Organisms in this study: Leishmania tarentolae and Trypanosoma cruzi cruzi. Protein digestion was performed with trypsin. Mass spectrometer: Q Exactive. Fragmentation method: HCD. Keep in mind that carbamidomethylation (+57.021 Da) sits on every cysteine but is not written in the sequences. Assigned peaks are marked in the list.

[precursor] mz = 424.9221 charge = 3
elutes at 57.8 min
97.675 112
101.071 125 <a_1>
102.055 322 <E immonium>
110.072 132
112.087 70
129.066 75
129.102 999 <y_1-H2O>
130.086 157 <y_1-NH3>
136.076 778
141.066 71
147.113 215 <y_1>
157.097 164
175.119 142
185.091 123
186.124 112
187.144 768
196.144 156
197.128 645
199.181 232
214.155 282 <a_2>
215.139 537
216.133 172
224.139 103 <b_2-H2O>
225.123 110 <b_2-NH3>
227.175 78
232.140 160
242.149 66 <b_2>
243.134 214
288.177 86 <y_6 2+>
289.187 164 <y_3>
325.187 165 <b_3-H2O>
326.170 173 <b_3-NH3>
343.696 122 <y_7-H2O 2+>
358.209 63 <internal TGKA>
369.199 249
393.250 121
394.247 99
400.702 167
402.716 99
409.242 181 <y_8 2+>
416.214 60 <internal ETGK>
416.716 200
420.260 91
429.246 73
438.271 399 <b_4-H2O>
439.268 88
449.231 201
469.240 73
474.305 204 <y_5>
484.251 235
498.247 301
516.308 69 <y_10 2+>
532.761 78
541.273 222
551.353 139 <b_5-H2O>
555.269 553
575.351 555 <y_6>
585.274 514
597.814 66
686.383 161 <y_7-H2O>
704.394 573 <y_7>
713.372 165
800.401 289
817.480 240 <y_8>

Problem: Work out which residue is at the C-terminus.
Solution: The residue is lysine (K).

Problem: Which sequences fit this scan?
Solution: QLTLIETGKAAK
Match probability: 99%
Likely co-fragmented peptide: RQMRPYYNLPSKSEHGR [z=5] - y_1 (175.119) | y_2 (232.140) | y_3 (369.199) | y_5 (585.274) | y_6 (713.372) | y_7 (800.401)